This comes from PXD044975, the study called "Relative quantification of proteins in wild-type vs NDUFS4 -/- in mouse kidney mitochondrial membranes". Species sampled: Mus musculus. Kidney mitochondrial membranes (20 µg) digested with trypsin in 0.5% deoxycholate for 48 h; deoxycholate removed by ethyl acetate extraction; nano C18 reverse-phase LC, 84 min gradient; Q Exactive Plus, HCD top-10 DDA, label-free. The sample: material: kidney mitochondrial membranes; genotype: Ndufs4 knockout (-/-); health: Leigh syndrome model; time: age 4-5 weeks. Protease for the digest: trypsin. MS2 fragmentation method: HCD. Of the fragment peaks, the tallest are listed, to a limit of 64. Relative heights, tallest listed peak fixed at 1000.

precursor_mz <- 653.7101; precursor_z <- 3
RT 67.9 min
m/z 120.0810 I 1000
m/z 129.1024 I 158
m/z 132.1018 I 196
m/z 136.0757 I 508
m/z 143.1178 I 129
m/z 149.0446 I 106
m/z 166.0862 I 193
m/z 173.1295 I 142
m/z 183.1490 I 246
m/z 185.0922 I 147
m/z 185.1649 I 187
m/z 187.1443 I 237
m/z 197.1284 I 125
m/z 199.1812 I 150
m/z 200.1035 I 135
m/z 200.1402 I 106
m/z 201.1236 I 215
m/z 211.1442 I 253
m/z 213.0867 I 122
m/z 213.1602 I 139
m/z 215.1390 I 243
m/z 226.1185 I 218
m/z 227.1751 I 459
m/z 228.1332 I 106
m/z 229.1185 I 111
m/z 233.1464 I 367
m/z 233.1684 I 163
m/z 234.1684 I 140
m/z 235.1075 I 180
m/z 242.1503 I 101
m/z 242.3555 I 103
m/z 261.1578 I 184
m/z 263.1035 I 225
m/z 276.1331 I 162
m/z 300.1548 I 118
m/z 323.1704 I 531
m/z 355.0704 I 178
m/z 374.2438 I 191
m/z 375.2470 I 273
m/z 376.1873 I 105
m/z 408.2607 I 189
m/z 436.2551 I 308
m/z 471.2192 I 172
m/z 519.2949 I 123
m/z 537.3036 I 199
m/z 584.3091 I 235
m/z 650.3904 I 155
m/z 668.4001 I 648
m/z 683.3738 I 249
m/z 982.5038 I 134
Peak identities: 132.1018 -> y1, 185.1649 -> a2, 213.1602 -> b2, 215.1390 -> y2-H2O, 233.1464 -> y2, 300.1548 -> int LAD, 323.1704 -> int PPQ, 436.2551 -> int PPQL, 471.2192 -> int VNQE, 537.3036 -> int PPQLT, 584.3091 -> b5, 650.3904 -> y6-H2O, 668.4001 -> y6, 683.3738 -> b6, 982.5038 -> b9
Peptide: LVNQEVLADPLVPPQLTI [0.90]
Modifications: none; Theoretical neutral mass: 1958.1088 Da; Precursor error: -0.2 ppm; Intensity explained: 35%; Cleavages seen: 7 of 17; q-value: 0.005; Protein match: NADH-ubiquinone oxidoreductase 75 kDa subunit, mitochondrial (Ndufs1, Q91VD9); Organism: Mus musculus; Neutral mass: 1958.108 Da; Order not shown by the fragments: L1-V2, N3-E5, L7-D9, P10-V12, P13-L16